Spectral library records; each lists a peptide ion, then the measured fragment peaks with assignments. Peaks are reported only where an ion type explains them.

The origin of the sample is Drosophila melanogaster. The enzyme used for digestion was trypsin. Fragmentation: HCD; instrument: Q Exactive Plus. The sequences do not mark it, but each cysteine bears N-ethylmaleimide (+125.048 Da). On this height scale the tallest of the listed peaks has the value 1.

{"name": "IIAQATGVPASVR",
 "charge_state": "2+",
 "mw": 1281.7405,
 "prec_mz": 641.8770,
 "msms": {"101.071": [0.141, "immonium Q"], "175.119": [0.185, "y1"], "199.181": [0.959, "a2"], "200.103": [0.431, "internal-AQ"], "227.176": [0.717, "b2"], "271.140": [0.140, "internal-AQA"], "298.212": [0.203, "b3"], "313.187": [0.107, "internal-IAQ"], "384.224": [0.129, "internal-IAQA"], "426.272": [0.095, "b4"], "484.270": [0.236, "y10-H2O²⁺"], "497.308": [0.097, "b5"], "512.281": [0.071, "y5-NH3"], "519.790": [0.114, "y11-H2O²⁺"], "529.310": [1.000, "y5"], "628.377": [0.107, "y6"], "685.399": [0.608, "y7"], "786.447": [0.951, "y8"], "857.484": [0.844, "y9"], "968.516": [0.073, "y10-NH3"], "985.544": [0.241, "y10"], "1056.580": [0.801, "y11"]}}
Chance of being right: 0.99

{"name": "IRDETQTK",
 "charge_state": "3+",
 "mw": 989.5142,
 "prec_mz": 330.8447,
 "msms": {"74.061": [0.305, "y1²⁺"], "84.045": [0.213, "immonium E-H2O"], "84.081": [0.213, "immonium K-NH3"], "86.097": [1.000, "immonium L/I"], "88.040": [0.048, "immonium D"], "101.071": [0.085, "immonium Q"], "101.108": [0.026, "immonium K"], "102.055": [0.085, "immonium E"], "112.087": [0.031, "immonium R-NH3"], "129.102": [0.265, "y1-H2O"], "130.086": [0.115, "y1-NH3"], "147.113": [0.210, "y1"], "180.100": [0.026, "y3-NH3²⁺"], "193.114": [0.043, "b3²⁺"], "212.103": [0.041, "internal-TQ-H2O"], "230.114": [0.030, "internal-TQ"], "230.150": [0.046, "y2-H2O"], "239.137": [0.029, "y4²⁺"], "248.161": [0.206, "y2"], "253.166": [0.116, "b2-NH3"], "257.634": [0.041, "b4²⁺"], "270.193": [0.074, "b2"], "272.135": [0.059, "internal-RD"], "324.842": [0.070, "prec-H2O³⁺"], "358.209": [0.147, "y3-H2O"], "359.193": [0.293, "y3-NH3"], "376.219": [0.064, "y3"], "385.219": [0.086, "b3"], "401.178": [0.054, "internal-RDE"], "430.217": [0.121, "y7-H2O²⁺"], "439.223": [0.283, "y7²⁺"], "477.267": [0.085, "y4"], "486.267": [0.057, "a4"], "514.263": [0.170, "b4"], "597.300": [0.030, "b5-H2O"], "615.310": [0.035, "b5"]}}
Chance of being right: 0.99

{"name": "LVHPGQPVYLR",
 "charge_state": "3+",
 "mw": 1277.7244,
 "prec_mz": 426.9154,
 "msms": {"101.071": [0.138, "immonium Q"], "110.072": [0.332, "immonium H"], "136.076": [0.160, "immonium Y"], "158.092": [0.035, "y1-NH3"], "169.134": [0.312, "internal-PV-CO"], "175.119": [0.270, "y1"], "185.165": [0.087, "a2"], "197.129": [0.198, "internal-PV"], "213.160": [0.033, "b2"], "226.137": [0.037, "y3²⁺"], "235.119": [0.058, "internal-HP"], "237.135": [0.135, "internal-VH"], "271.176": [0.042, "y2-NH3"], "283.140": [0.106, "internal-PGQ"], "288.203": [0.138, "y2"], "316.680": [0.111, "b6²⁺"], "324.198": [0.365, "y5²⁺"], "350.219": [0.387, "b3"], "365.206": [0.039, "b7²⁺"], "420.199": [0.056, "internal-HPGQ"], "434.240": [0.059, "y3-NH3"], "451.267": [1.000, "y3"], "456.750": [0.056, "y8-NH3²⁺"], "504.293": [0.080, "b5"], "550.335": [0.246, "y4"], "604.357": [0.081, "a6"], "632.352": [0.520, "b6"], "647.388": [0.462, "y5"], "912.495": [0.043, "y8-NH3"], "929.520": [0.049, "y8"]}}
Chance of being right: 0.99

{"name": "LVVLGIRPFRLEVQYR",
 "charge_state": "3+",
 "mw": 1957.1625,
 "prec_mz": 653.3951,
 "msms": {"136.076": [0.595, "immonium Y"], "175.119": [0.520, "y1"], "185.165": [0.779, "a2"], "213.160": [0.646, "b2"], "243.134": [0.090, "internal-LE"], "312.228": [0.241, "b3"], "565.311": [0.117, "y4"], "576.376": [0.162, "b10²⁺"], "582.680": [0.145, "y14³⁺"], "583.014": [0.202, "y14³⁺ iso1"], "604.337": [0.133, "y9²⁺"], "615.699": [0.112, "y15³⁺"], "647.392": [0.110, "prec-H2O³⁺"], "758.924": [0.548, "y12-NH3²⁺"], "767.436": [0.205, "y12²⁺"], "807.437": [0.115, "y6"], "811.001": [0.129, "b14²⁺"], "815.466": [0.420, "y13-NH3²⁺"], "823.978": [0.179, "y13²⁺"], "865.000": [1.000, "y14-NH3²⁺"], "873.514": [0.330, "y14²⁺"], "892.532": [0.159, "b15²⁺"], "914.533": [0.122, "y15-NH3²⁺"]}}
Chance of being right: 0.99

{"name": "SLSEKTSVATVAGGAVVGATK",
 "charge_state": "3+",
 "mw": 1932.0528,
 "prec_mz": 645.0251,
 "msms": {"143.118": [0.041, "internal-VA-CO"], "147.113": [0.060, "y1"], "171.113": [0.042, "internal-VA"], "173.129": [0.420, "a2"], "180.102": [0.113, "y4-NH3²⁺"], "186.087": [0.042, "internal-AGG"], "201.124": [0.263, "b2"], "248.161": [0.064, "y2"], "257.124": [0.041, "internal-AGGA"], "285.156": [0.043, "internal-VAGG"], "319.198": [0.043, "y3"], "376.220": [0.215, "y4"], "452.243": [0.038, "b9²⁺"], "475.288": [0.220, "y5"], "493.762": [0.318, "b10-H2O²⁺"], "502.767": [0.122, "b10²⁺"], "543.296": [0.203, "b11-H2O²⁺"], "552.298": [0.040, "b11²⁺"], "574.356": [0.129, "y6"], "635.832": [0.035, "b14-H2O²⁺"], "702.415": [0.269, "y8"], "733.371": [0.031, "b7"], "741.425": [0.040, "y9-H2O"], "759.437": [1.000, "y9"], "814.433": [0.048, "b8-H2O"], "830.474": [0.750, "y10"], "832.445": [0.081, "b8"], "885.470": [0.068, "b9-H2O"], "903.479": [0.149, "b9"], "929.542": [0.093, "y11"], "986.515": [0.467, "b10-H2O"], "1004.527": [0.273, "b10"], "1030.593": [0.035, "y12"]}}
Chance of being right: 0.99

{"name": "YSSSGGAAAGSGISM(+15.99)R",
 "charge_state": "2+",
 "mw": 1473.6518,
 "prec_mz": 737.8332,
 "msms": {"136.076": [0.554, "immonium Y"], "175.119": [0.177, "y1"], "223.108": [0.167, "a2"], "251.103": [0.239, "b2"], "320.124": [0.422, "b3-H2O"], "579.292": [0.278, "y5"], "659.344": [0.283, "y7-CH4SO"], "723.345": [1.000, "y7"], "728.831": [0.356, "prec-H2O²⁺"], "730.383": [0.208, "y8-CH4SO"], "794.381": [0.842, "y8"], "801.420": [0.288, "y9-CH4SO"], "865.419": [0.767, "y9"], "986.496": [0.174, "y12-CH4SO"], "993.482": [0.318, "y11"], "1050.496": [0.346, "y12"], "1137.531": [0.321, "y13"], "1224.557": [0.203, "y14"]}}
Chance of being right: 0.99